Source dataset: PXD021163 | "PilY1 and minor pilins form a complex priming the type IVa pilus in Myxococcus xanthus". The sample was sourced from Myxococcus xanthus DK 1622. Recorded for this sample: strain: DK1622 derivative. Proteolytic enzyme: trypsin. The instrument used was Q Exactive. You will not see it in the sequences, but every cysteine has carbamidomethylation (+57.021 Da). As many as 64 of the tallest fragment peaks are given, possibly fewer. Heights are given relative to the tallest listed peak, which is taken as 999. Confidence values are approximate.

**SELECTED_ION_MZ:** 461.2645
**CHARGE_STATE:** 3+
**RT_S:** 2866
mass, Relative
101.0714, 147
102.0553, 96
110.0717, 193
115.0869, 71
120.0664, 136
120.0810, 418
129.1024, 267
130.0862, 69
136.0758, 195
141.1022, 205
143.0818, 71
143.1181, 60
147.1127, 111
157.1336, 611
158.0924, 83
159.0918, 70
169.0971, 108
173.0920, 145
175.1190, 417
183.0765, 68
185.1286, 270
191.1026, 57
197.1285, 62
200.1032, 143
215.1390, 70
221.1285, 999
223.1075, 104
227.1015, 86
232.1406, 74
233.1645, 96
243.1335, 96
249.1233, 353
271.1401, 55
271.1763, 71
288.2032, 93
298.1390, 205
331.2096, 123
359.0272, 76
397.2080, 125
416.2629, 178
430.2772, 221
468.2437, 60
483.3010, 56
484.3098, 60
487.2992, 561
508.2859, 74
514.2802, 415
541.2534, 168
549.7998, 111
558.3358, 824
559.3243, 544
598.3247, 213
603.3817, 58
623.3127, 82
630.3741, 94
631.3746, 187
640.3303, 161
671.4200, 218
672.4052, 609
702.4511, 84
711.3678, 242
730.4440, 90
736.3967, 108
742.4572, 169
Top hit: DKPEAVALAAQIR
How sure: firm
Elemental formula: C60H104N18O19 | Matched intensity: 31% | Bond coverage: 7 of 12 | Source protein: NAD kinase (nadK, Q1D1G0) | Residues: 35-47 | Order not shown by the fragments: D1-V6
Marked peaks:
  175.1190 y1
  288.2032 y2
  416.2629 y3
  487.2992 y4
  558.3358 y5
  671.4200 y6
  742.4572 y7
  640.3303 b6
  711.3678 b7
  158.0924 y1-NH3
  271.1763 y2-NH3
  227.1015 b2-NH3
  271.1401 internal AAQ
  298.1390 internal PEA
  397.2080 internal PEAV
  468.2437 internal PEAVA
  101.0714 immonium Q
  102.0553 immonium E